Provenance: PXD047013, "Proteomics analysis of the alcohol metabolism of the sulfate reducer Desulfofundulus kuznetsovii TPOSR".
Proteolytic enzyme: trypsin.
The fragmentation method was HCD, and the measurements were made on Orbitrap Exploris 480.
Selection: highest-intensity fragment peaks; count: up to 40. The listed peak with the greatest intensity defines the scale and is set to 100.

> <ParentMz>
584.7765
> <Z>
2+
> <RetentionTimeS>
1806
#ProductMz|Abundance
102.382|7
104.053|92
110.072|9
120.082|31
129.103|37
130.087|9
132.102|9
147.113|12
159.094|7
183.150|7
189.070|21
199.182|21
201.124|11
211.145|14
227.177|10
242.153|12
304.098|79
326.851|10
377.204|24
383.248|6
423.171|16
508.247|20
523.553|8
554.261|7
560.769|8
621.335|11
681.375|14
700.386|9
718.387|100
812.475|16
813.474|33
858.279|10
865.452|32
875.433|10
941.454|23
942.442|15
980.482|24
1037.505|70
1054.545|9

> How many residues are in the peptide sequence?
Peptide length = 10 residues.

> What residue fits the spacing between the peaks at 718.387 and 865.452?
The difference is 147.065, which corresponds to phenylalanine (F), residue mass 147.068.

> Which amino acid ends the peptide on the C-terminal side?
Lysine [K].

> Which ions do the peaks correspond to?
| m/z | ion |
|---|---|
| 718.387 | y6 |
| 104.053 | imm. M |
| 304.098 | b3 |
| 1037.505 | y9 |
| 129.103 | y1-H2O |
| 865.452 | y7 |
| 120.082 | imm. F |
| 980.482 | y8 |
| 377.204 | y3 |
| 189.070 | b2 |
| 508.247 | y4 |
| 211.145 | int PL |
| 147.113 | y1 |
| 621.335 | y5 |
| 130.087 | y1-NH3 |
| 183.150 | int PL-CO |

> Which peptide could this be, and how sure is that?
* MGDFPLMTEK [firm, 99%]